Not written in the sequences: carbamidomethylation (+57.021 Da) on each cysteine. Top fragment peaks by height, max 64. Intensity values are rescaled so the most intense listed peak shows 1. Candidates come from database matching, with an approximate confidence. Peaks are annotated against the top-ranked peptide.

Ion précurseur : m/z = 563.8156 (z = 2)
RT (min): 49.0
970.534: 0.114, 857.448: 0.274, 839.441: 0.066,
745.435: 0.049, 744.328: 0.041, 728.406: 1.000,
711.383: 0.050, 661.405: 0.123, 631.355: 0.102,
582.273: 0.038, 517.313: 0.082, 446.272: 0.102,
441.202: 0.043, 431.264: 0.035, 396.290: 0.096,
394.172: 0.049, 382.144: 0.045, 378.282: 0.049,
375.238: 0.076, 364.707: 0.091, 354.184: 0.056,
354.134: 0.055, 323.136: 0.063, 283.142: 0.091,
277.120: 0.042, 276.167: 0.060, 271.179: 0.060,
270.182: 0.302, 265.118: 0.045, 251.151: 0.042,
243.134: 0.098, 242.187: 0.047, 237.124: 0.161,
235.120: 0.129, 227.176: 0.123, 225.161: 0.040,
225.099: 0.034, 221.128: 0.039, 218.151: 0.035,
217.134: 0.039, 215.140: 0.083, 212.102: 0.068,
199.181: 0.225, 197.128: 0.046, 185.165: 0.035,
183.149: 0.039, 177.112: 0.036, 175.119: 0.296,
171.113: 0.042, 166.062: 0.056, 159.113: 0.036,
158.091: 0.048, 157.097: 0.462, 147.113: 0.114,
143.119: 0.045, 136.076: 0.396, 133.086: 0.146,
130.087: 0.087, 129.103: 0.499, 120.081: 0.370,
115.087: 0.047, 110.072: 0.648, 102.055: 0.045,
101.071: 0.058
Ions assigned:
mz,ion
102.055,immonium E
129.103,a1
143.119,int AV-CO
157.097,b1
158.091,y1-NH3
171.113,int AV
175.119,y1
212.102,int PN
215.140,int IE-CO
242.187,a2
243.134,int IE
270.182,b2
276.167,y2
283.142,int PNA
364.707,y7(2+)
375.238,y3
446.272,y4
517.313,y5
631.355,y6
711.383,y7-NH3
728.406,y7
839.441,y8-H2O
857.448,y8
970.534,y9
Candidate: (carb)-LIEPNAAVTR
Reliability: 99%
Other candidates: none in contention
Modified residues: carbamylation on the N-terminus
Molecular formula: C48H83N15O16
Protein match: 4-hydroxy-2-oxoglutarate aldolase, mitochondrial (HOGA1, Q86XE5)
Species: Homo sapiens
Order not fixed by the main ion series: none

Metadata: The sample material stems from Homo sapiens. Conditions of this sample: material: liver tissue; method: LC-MS/MS, Q Exactive HF. The peptides result from digestion with trypsin. The fragments were produced by HCD.